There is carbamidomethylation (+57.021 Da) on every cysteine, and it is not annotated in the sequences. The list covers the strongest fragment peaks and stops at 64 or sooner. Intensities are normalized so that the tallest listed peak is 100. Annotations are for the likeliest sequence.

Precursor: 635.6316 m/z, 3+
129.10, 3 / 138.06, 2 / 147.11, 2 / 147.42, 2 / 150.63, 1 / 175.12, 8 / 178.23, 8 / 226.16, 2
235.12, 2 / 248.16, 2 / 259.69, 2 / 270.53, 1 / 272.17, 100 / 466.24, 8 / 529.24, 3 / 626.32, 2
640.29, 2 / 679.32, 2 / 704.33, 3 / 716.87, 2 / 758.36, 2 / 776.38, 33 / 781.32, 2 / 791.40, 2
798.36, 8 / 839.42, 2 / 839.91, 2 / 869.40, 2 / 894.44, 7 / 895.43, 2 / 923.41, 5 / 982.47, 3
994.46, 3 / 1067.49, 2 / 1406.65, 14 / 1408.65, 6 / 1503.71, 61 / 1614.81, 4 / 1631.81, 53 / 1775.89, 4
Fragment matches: y(1) +K at 147.11, y(2) +T at 248.16, y(6) at 679.32, y(7) +P at 776.38, y(8) +M(+15.99) at 923.41, y(9) +A at 994.46, b(7) at 798.36, b(9) +IA at 982.47, y(1)-H2O at 129.10, y(7)-H2O at 758.36, b(7)-NH3 at 781.32
Interpretation: GTPHNYQIAM(+15.99)PTTNDTK - 90%
Precursor mass error: -0.2 ppm
Cleavages seen: 7 of 16
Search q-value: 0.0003
Protein match: E3 SUMO-protein ligase RanBP2-like (LOC113492734, A0A7E5VD10)
Location: 1129-1145
Taxon: Trichoplusia ni
Order taken from the database: G1-Q7, T12-D15

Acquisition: The study's record names Spodoptera frugiperda and Trichoplusia ni. Recorded for this sample: strain: High Five; material: cells; extract: tryptic peptides, high pH reversed-phase prefractionated; method: MaxQuant Andromeda peak list, HCD FTMS. The protease used was trypsin. Processing: isotope clusters collapsed and converted to charge 1; other peaks left as measured.